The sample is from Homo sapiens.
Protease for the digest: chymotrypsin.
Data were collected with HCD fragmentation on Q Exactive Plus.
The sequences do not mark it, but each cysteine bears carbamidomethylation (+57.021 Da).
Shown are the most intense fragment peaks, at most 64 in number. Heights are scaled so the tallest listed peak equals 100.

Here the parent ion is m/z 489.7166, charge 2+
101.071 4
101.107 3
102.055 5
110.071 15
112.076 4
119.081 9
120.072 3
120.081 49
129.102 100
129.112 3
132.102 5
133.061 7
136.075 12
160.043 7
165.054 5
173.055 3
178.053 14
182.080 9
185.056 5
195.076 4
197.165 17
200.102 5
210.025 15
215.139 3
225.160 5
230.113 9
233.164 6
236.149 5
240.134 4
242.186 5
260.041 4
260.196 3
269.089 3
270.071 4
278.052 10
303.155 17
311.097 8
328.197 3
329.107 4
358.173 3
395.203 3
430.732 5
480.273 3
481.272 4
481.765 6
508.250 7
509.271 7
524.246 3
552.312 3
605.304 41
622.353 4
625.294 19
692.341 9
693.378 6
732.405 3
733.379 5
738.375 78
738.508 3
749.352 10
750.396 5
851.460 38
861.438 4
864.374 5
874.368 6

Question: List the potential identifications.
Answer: NDGSPGREF (confident)

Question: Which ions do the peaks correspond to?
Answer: 102.055 = E immonium, 120.081 = F immonium, 129.112 = R immonium, 269.089 = b3-H2O, 270.071 = b3-NH3, 303.155 = y5++, 508.250 = y4, 605.304 = y5, 692.341 = y6, 749.352 = y7, 864.374 = y8

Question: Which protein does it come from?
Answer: Choline transporter-like protein 1 (SLC44A1, Q8WWI5), residues 608 to 616.

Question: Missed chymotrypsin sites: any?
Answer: Missed cleavages: none.

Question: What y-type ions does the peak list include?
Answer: y4, y5, y6, y7 and y8.

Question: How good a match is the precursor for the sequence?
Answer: We calculate m/z 489.7174, so the error is -1.7 ppm.